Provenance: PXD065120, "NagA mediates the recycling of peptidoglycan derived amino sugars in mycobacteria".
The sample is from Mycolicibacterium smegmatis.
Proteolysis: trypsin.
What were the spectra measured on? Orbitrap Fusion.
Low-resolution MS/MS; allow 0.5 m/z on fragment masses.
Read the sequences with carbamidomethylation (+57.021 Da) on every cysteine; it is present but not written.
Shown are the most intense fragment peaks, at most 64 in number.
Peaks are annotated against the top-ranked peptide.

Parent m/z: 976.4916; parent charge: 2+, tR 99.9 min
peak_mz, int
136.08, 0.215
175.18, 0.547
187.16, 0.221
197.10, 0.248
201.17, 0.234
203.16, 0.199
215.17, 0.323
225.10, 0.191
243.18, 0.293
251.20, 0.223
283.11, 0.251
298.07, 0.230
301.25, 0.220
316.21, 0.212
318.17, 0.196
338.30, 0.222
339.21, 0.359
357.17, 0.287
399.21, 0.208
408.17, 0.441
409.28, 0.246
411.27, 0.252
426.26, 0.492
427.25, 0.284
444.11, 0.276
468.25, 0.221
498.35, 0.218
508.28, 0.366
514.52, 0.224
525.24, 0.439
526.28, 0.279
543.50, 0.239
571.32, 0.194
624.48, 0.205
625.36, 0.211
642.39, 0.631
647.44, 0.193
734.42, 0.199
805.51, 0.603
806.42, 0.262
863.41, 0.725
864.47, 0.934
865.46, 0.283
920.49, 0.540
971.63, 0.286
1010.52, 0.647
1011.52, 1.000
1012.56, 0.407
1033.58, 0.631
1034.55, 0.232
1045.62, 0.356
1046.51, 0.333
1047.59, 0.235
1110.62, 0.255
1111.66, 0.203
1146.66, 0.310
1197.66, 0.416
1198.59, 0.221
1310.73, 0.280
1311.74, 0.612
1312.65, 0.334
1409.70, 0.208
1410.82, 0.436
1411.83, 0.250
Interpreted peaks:
y1 +R 175.18
y4 +SVF 508.28
y7 +PEE 863.41
y8 +F 1010.52
y11 +NSV 1310.73
y12 +V 1409.70
b2 +EL 243.18
b3 +N 357.17
b4 +S 444.11
b6 +VV 642.39
b2-H2O 225.10
b3-H2O 339.21
b4-H2O 426.26
b5-H2O 525.24
b6-H2O 624.48
b6-NH3 625.36
a2 215.17
Candidates:
#1 ELNSVVNSVFPEESVFR	confident
PTMs: none | Precursor mass error: -0.0 ppm | Intensity explained: 30% | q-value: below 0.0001 | Organism: Mycolicibacterium smegmatis